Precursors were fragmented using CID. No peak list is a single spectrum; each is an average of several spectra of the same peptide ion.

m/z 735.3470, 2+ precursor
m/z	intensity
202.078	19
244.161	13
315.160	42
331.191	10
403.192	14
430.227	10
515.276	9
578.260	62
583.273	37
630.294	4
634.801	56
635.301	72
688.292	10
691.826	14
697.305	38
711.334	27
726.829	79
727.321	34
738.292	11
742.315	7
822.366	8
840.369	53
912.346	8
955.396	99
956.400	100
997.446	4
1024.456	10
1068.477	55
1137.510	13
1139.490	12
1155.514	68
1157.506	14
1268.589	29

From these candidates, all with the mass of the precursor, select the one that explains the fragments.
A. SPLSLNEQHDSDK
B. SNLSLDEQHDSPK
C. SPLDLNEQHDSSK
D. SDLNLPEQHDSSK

The answer is B.

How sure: very high, 99%
Marked peaks:
b2+: 202.08
y2+: 244.16
b3+: 315.16
y3+: 331.19
b5+: 515.28
y10++: 578.26
y5+: 583.27
b6+: 630.29
y11++: 634.80
y11++ iso1: 635.30
y12++: 691.83
y6+: 711.33
precursor-NH3++: 726.83
precursor-NH3++ iso1: 727.32
b7-NH3+: 742.32
y7-H2O+: 822.37
y7+: 840.37
y8+: 955.40
y8+ iso1: 956.40
b9+: 1024.46
y9+: 1068.48
y10-H2O+: 1137.51
b10+: 1139.49
y10+: 1155.51
y11+: 1268.59